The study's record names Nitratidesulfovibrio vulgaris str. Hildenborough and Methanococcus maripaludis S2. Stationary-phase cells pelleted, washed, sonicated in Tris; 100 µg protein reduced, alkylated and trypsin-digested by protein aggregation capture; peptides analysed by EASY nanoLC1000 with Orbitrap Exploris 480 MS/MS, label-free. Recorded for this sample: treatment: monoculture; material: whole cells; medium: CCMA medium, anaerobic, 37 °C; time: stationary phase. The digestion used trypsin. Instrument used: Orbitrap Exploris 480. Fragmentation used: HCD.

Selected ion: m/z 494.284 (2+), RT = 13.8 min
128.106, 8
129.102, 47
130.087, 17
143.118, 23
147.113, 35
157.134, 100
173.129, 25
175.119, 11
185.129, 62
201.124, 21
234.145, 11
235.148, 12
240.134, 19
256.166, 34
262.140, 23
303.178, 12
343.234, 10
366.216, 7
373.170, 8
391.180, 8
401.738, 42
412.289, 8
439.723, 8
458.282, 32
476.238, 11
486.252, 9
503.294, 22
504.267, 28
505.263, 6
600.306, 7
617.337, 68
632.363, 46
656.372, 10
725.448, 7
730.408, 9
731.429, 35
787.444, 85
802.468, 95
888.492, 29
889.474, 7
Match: VTGINTVAGR (0.99)
Chemical formula: C41H74N14O14
Taxon: Methanococcus maripaludis
Neutral mass: 986.553 Da
Order not fixed by the main ion series: G3-I4, T6-V7, A8-G9
Assignments:
a2: 173.129
y1: 175.119
b2: 201.124
b3-H2O: 240.134
y3: 303.178
y5: 503.294
y6-NH3: 600.306
y6: 617.337
y8: 787.444
y9: 888.492
Likely co-fragmented peptide: ALAVKIEDK (2+), giving y1 147.113, b2 185.129, b3 256.166, y2 262.140, y3 391.180, y4 504.267, y5 632.363, y6 731.429, y7 802.468